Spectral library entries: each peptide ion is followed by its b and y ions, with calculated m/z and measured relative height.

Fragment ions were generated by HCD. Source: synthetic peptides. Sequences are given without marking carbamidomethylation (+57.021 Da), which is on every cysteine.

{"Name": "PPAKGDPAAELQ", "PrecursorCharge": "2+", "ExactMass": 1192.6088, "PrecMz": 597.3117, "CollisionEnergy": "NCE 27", "peaks": [[147.076,88,"y1"],[260.160,62,"y2"],[266.150,1,"b3"],[367.695,3,"b8^2+"],[389.203,6,"y3"],[394.245,8,"b4"],[403.214,12,"b9^2+"],[460.240,6,"y4"],[467.735,100,"b10^2+"],[524.277,83,"b11^2+"],[548.785,7,"y11^2+"],[566.293,29,"b6"],[628.330,11,"y6"],[734.383,11,"b8"],[805.420,20,"b9"],[934.463,63,"b10"],[1047.547,54,"b11"],[1096.563,4,"y11"]]}

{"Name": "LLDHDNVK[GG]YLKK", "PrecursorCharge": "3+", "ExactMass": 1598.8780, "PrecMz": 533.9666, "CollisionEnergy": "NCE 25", "peaks": [[147.113,6,"y1"],[227.175,11,"b2"],[275.208,4,"y2"],[342.202,2,"b3"],[388.292,2,"y3"],[397.250,2,"y5^2+"],[446.784,2,"y6^2+"],[503.806,3,"y7^2+"],[525.272,6,"b8^2+"],[551.355,9,"y4"],[561.319,3,"y8^2+"],[594.288,2,"b5"],[606.804,2,"b9^2+"],[629.849,18,"y9^2+"],[663.346,3,"b10^2+"],[687.362,100,"y10^2+"],[708.331,5,"b6"],[727.394,2,"b11^2+"],[743.904,35,"y11^2+"],[793.493,6,"y5"],[807.400,6,"b7"],[1006.604,1,"y7"],[1049.537,1,"b8"],[1121.631,1,"y8"],[1212.601,1,"b9"],[1325.685,1,"b10"]]}

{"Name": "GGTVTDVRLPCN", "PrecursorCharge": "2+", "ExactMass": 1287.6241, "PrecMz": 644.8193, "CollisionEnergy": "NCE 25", "peaks": [[133.061,7,"y1"],[216.098,14,"b3"],[293.091,3,"y2"],[315.166,14,"b4"],[390.144,50,"y3"],[416.214,8,"b5"],[487.740,2,"y8^2+"],[498.777,2,"b10^2+"],[503.228,13,"y4"],[531.241,5,"b6"],[537.274,8,"y9^2+"],[578.793,18,"b11^2+"],[587.798,2,"y10^2+"],[630.309,5,"b7"],[659.329,27,"y5"],[758.398,26,"y6"],[786.410,15,"b8"],[873.425,39,"y7"],[899.495,48,"b9"],[974.472,100,"y8"],[996.547,1,"b10"],[1073.541,8,"y9"],[1156.578,4,"b11"]]}

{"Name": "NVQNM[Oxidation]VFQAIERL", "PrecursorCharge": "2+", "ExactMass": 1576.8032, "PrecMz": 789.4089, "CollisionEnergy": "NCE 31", "peaks": [[132.102,2,"y1"],[214.119,38,"b2"],[288.203,29,"y2"],[342.177,25,"b3"],[417.246,41,"y3"],[456.220,10,"b4"],[530.330,34,"y4"],[601.367,55,"y5"],[603.255,17,"b5"],[682.853,7,"y11^2+"],[702.324,5,"b6"],[723.862,4,"b12^2+"],[729.425,50,"y6"],[849.392,3,"b7"],[876.494,100,"y7"],[975.562,44,"y8"],[1122.598,14,"y9"],[1236.641,40,"y10"],[1364.699,18,"y11"]]}

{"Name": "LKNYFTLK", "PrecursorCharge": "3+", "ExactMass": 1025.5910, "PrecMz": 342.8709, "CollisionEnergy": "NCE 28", "peaks": [[147.113,100,"y1"],[242.186,22,"b2"],[260.197,47,"y2"],[356.229,18,"b3"],[361.245,77,"y3"],[457.261,14,"y7^2+"],[508.313,21,"y4"],[519.293,19,"b4"],[671.376,9,"y5"],[767.409,6,"b6"],[785.419,16,"y6"]]}

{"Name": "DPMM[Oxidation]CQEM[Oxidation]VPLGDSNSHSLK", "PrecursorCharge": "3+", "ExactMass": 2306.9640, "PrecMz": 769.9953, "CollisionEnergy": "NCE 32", "peaks": [[147.113,6,"y1"],[213.087,9,"b2"],[260.197,3,"y2"],[344.127,4,"b3"],[347.229,6,"y3"],[472.725,4,"y9^2+"],[484.288,5,"y4"],[491.163,12,"b4"],[529.267,4,"y10^2+"],[571.320,5,"y5"],[577.794,43,"y11^2+"],[651.194,11,"b5"],[685.363,3,"y6"],[772.395,16,"y7"],[779.252,20,"b6"],[887.422,9,"y8"],[908.295,41,"b7"],[944.443,63,"y9"],[1055.330,27,"b8"],[1057.527,27,"y10"],[1154.580,100,"y11"],[1253.648,6,"y12"]]}